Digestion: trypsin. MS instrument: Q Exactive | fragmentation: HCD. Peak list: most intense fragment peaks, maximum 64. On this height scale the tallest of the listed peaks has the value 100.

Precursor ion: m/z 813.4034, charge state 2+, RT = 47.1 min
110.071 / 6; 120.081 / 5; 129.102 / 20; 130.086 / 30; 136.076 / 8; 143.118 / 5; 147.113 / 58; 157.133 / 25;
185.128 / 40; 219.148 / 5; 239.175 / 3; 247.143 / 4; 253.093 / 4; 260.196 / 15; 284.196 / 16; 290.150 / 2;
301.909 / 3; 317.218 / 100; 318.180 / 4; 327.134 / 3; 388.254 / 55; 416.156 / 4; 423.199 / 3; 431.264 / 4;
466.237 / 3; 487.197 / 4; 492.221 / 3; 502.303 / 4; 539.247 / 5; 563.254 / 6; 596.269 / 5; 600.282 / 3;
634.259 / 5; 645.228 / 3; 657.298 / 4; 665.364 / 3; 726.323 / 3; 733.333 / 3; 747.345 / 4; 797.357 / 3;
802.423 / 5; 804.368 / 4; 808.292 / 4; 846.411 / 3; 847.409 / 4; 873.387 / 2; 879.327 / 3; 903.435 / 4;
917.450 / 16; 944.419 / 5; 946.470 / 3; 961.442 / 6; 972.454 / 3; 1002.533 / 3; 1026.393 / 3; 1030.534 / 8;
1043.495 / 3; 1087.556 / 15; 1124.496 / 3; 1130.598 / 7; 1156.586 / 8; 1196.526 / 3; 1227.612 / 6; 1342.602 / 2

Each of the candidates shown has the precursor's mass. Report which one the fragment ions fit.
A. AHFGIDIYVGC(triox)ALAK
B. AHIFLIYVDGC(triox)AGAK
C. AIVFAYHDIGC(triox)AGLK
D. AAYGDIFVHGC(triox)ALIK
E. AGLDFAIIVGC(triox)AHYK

AIVFAYHDIGC(triox)AGLK, listed as C. Totals of matched b and y ions: 2 for A, 1 for B, 18 for C, 2 for D and 1 for E.

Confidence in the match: fairly high, 90%
Labelled peaks:
m/z 110.071: H immonium
m/z 120.081: F immonium
m/z 129.102: y1-H2O
m/z 130.086: y1-NH3
m/z 136.076: Y immonium
m/z 147.113: y1
m/z 157.133: a2
m/z 185.128: b2
m/z 219.148: internal VF-CO
m/z 247.143: internal VF
m/z 253.093: internal HD
m/z 260.196: y2
m/z 284.196: b3
m/z 317.218: y3
m/z 318.180: internal VFA
m/z 388.254: y4
m/z 416.156: internal YHD
m/z 423.199: internal HDIG
m/z 431.264: b4
m/z 487.197: internal AYHD
m/z 502.303: b5
m/z 539.247: y5
m/z 596.269: y6
m/z 665.364: b6
m/z 802.423: b7
m/z 917.450: b8
m/z 944.419: y9-NH3
m/z 961.442: y9
m/z 1002.533: a9
m/z 1030.534: b9
m/z 1087.556: b10
m/z 1124.496: y10
m/z 1342.602: y12